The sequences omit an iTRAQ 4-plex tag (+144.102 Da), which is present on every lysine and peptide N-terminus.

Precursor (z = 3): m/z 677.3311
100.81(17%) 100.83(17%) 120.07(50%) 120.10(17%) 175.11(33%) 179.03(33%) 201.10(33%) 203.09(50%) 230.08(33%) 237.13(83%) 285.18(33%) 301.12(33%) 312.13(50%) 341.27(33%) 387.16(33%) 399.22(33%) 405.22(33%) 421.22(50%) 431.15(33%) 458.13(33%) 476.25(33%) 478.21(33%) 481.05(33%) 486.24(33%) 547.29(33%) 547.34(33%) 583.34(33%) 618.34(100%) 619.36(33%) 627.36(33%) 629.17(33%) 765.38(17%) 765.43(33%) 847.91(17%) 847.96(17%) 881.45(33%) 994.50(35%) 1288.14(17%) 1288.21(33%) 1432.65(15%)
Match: not identified

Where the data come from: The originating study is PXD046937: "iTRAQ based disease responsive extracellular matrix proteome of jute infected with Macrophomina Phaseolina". Taxonomy: Corchorus olitorius. The study asks how the extracellular matrix (cell wall) proteome of jute seedlings changes over time after infection with the stem rot fungus Macrophomina phaseolina. An uninfected control and samples taken at 24, 48 and 96 hours post infection were labelled with iTRAQ 4-plex, pooled, split by SCX into eight fractions and analysed by LC-MS/MS, with four biological replicates described. Protease: trypsin. Data were collected on TripleTOF 6600.